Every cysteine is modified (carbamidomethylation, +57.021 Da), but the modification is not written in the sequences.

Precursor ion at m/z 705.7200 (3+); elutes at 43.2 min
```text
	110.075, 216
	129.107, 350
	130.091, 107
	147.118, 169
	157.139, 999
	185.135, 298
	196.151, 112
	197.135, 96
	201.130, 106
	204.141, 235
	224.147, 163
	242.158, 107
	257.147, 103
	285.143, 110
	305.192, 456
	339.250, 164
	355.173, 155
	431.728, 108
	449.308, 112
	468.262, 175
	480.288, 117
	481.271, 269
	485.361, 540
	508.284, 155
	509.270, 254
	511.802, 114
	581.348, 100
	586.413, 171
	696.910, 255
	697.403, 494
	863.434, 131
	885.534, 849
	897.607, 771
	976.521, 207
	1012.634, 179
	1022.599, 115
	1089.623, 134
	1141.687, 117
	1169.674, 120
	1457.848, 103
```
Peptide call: RAGTYRQLFHPEQLITGK
Conf.: 60%
Not ruled out: something else (40%)
Observed mass: 2114.138 Da
What each peak is: 976.52 [b17-NH3^2]

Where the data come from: Sample from Homo sapiens. Fragmentation was carried out by HCD.